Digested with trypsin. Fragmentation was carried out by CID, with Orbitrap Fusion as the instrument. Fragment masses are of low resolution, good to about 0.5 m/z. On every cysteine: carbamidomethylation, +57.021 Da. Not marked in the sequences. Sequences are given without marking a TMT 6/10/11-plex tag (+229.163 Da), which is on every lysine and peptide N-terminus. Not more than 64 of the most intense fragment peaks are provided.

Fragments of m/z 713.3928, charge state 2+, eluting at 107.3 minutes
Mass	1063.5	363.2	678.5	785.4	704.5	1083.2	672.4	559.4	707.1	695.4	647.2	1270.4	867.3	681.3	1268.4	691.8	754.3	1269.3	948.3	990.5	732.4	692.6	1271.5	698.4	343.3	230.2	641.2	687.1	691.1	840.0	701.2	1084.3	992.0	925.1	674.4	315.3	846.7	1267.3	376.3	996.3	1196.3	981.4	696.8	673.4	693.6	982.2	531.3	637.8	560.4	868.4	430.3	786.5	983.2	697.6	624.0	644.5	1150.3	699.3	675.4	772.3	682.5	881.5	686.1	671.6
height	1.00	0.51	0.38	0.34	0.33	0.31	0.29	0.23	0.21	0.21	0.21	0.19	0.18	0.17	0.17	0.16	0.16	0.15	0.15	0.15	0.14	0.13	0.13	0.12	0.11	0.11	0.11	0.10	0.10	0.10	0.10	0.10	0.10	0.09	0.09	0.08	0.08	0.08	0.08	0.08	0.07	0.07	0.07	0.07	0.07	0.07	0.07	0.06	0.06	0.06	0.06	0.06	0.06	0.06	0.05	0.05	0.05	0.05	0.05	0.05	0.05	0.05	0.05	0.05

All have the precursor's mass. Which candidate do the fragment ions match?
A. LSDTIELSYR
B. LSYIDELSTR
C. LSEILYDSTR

C (LSEILYDSTR).

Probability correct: 0.99
Peak assignments: 363.2 is y3 | 641.2 is y5 | 754.3 is y6 | 867.3 is y7 | 996.3 is y8 | 1083.2 is y9 | 343.3 is b1 | 430.3 is b2 | 559.4 is b3 | 672.4 is b4 | 785.4 is b5 | 948.3 is b6 | 1063.5 is b7 | 315.3 is a1 | 531.3 is a3 | 644.5 is a4 | 704.5 is p-18(2+) | 560.4 is b3 isotope | 673.4 is b4 isotope | 786.5 is b5 isotope | 868.4 is y7 isotope | 1084.3 is y9 isotope